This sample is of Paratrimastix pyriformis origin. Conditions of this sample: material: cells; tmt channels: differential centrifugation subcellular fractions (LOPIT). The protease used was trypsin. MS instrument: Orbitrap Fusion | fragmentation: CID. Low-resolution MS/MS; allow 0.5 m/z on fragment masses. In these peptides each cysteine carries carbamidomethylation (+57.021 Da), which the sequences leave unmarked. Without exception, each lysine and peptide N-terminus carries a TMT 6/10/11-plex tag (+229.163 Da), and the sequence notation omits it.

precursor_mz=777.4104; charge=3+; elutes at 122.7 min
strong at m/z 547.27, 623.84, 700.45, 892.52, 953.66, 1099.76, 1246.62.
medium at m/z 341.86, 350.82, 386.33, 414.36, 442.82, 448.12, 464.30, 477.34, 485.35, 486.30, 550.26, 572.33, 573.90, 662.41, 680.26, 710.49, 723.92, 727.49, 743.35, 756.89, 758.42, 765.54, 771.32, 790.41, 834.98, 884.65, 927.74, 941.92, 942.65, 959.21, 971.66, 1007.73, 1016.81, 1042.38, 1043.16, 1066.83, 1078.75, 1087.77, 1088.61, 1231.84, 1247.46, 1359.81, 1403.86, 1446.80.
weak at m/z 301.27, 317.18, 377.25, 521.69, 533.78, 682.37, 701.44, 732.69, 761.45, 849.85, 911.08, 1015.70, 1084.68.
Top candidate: AIASQALSIFGDHQDVMAAR
Confidence: 99%
Runners-up: none in contention
Chemical formula: C98[13C]4H165N28[15N]O31S
Precursor error: +1.8 ppm
Bond coverage: 17 of 19
Neutral mass: 2329.209 Da
Peak identities:
1246.62  y11
892.52  b15++
623.84  y11++
547.27  y5
700.45  b5
953.66  b8-H2O
884.65  b7
662.41  y6
790.41  y7
971.66  b8
464.30  y8++
1043.16  b18++
941.92  b16++
386.33  a2
723.92  y13++
1403.86  b12
485.35  b3
1078.75  b19++
1007.73  b17++
680.26  y12++
550.26  y10++
1446.80  y13
834.98  b14++
1247.46  y11 13C
1359.81  y12
414.36  b2
572.33  b4
1231.84  b10
959.21  y18++
350.82  b5++
301.27  b1
317.18  y3
1015.70  y19++
701.44  b5 13C
1084.68  b9